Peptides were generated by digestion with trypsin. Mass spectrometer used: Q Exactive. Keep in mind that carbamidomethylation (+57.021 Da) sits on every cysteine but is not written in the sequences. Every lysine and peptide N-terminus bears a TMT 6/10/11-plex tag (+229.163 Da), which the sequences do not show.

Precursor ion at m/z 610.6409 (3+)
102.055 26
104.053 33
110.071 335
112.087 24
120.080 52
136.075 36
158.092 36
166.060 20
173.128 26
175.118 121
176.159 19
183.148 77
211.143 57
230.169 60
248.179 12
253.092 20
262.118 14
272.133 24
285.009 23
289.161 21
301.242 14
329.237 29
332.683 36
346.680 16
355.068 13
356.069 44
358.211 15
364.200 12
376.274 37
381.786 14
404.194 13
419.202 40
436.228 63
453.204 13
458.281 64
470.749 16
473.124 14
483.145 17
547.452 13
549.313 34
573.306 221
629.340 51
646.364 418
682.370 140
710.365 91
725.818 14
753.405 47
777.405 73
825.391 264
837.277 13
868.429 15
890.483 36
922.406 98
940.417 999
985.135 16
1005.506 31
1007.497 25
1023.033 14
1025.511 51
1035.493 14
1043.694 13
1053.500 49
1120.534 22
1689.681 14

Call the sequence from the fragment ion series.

Precursor m/z 610.6409 at 3+ works out to 1828.901 Da neutral mass.

y-ion ladder, read starting at the C-terminus, from H2O plus a proton (19.018):
y1 175.118: +156.100 = R
y2 289.161: +114.043 = N
y3 436.228: +147.067 = F
y4 549.313: +113.085 = L/I
y5 646.364: +97.051 = P
y6 777.405: +131.041 = M
y7 890.483: +113.078 = L/I
y8 1005.506: +115.023 = D
y9 1120.534: +115.028 = D
Last y -> MH+ (whole peptide): 709.37 = a stretch that the mass alone does not identify

With a proton (1.007) as the starting point, the b ladder from the N-terminus reads:
b1 329.237: +328.230 = V with the terminal +229.16
b2 458.281: +129.044 = E
b3 573.306: +115.025 = D
b4 710.365: +137.059 = H
b5 825.391: +115.026 = D
b6 940.417: +115.026 = D
b7 1053.500: +113.083 = L/I

VEDHDDLMPIFNR is the matched peptide, and its calculated mass is 1828.898 Da. The steps do not tell L from I, so the letters chosen there are not shown by the ladders.

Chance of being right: 99%
Peak assignments:
102.06 → E immonium
104.05 → M immonium
110.07 → H immonium
112.09 → R-NH3 immonium
120.08 → F immonium
158.09 → y(1)-NH3
175.12 → y(1)
183.15 → internal-PI-CO
211.14 → internal-PI
230.17 → intact tag
253.09 → internal-DH
262.12 → internal-FN
272.13 → y(2)-NH3
289.16 → y(2)
301.24 → a(1)
329.24 → b(1)
346.68 → b(4)-H2O++
358.21 → internal-PIF
404.19 → b(5)-H2O++
419.20 → y(3)-NH3
436.23 → y(3)
458.28 → b(2)
483.15 → internal-DHDD
549.31 → y(4)
573.31 → b(3)
629.34 → y(5)-NH3
646.36 → y(5)
682.37 → a(4)
710.37 → b(4)
777.41 → y(6)
825.39 → b(5)
890.48 → y(7)
922.41 → b(6)-H2O
940.42 → b(6)
1005.51 → y(8)
1025.51 → a(7)
1035.49 → b(7)-H2O
1053.50 → b(7)
1120.53 → y(9)